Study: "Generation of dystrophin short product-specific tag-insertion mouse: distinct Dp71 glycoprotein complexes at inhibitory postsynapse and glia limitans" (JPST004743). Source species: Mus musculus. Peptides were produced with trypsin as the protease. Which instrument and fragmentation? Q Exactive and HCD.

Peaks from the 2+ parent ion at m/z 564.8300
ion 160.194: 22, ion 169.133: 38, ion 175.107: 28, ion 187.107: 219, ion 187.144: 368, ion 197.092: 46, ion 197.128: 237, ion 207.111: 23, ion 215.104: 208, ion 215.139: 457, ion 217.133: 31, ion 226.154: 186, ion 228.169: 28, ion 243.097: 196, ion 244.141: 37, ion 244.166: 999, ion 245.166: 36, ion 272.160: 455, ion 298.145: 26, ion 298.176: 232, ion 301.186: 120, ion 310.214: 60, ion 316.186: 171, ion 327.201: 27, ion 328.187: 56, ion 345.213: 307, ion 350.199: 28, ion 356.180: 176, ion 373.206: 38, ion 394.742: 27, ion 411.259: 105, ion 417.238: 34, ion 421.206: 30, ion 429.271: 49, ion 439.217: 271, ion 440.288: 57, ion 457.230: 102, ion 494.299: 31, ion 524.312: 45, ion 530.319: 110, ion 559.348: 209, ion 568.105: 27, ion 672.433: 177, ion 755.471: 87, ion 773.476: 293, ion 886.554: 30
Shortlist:
1. (fo)-DVLTITLTPK (probable)
Modifications: formylation on the N-terminus
Formula: C51H89N11O17
Monoisotopic mass: 1127.6438 Da
Precursor mass error: +1.5 ppm
Matched intensity: 75%
Bond coverage: 6 of 9
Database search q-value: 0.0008
Peaks accounted for: 187.14 int(LT-CO), 197.13 int(LT-H2O), 215.10 a2, 215.14 int(LT), 226.15 y2-H2O, 243.10 b2, 244.17 y2, 298.18 int(TIT-H2O), 316.19 int(TIT), 327.20 y3-H2O, 328.19 a3, 345.21 y3, 356.18 b3, 429.27 int(LTIT), 439.22 b4-H2O, 440.29 y4-H2O, 457.23 b4, 559.35 y5, 672.43 y6, 755.47 y7-H2O, 773.48 y7, 886.55 y8